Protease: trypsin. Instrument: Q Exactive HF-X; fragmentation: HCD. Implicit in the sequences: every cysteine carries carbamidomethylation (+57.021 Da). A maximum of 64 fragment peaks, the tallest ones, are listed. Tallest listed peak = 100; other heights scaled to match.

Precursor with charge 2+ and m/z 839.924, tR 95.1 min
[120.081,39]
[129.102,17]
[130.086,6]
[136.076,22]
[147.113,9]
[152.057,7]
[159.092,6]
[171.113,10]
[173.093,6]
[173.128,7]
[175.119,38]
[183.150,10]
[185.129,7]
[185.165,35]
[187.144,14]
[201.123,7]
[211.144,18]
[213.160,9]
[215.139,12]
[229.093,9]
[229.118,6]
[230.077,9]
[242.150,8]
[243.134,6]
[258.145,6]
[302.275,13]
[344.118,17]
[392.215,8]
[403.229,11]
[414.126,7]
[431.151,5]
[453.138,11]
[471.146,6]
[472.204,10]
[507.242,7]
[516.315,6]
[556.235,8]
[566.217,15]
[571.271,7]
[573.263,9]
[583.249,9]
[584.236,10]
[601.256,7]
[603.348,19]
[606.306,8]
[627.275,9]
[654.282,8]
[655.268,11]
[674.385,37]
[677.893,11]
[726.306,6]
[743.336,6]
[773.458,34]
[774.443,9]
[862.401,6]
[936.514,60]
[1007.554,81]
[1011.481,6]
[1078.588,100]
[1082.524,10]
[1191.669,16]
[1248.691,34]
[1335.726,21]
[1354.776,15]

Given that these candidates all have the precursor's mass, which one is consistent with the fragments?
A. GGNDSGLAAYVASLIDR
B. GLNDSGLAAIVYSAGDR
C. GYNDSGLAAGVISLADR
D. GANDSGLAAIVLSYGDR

It's A: GGNDSGLAAYVASLIDR.

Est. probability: 0.99
Peak annotations: 1078.588 is y10, 1007.554 is y9, 936.514 is y8, 175.119 is y1, 674.385 is y6, 1248.691 is y12, 773.458 is y7, 136.076 is Y immonium, 1335.726 is y13, 603.348 is y5, 344.118 is b4, 1191.669 is y11, 403.229 is y3, 655.268 is b8-NH3, 584.236 is b7-NH3, 171.113 is int GL, 583.249 is b7-H2O, 229.093 is b3, 230.077 is int ND, 573.263 is a7, 654.282 is b8-H2O, 242.150 is int GLA, 201.123 is int SL, 601.256 is b7, 414.126 is b5-NH3, 173.128 is int SL-CO, 185.129 is int LA, 258.145 is int SGL, 471.146 is b6-NH3, 743.336 is b9, 726.306 is b9-NH3, 516.315 is y4, 229.118 is int ID, 431.151 is b5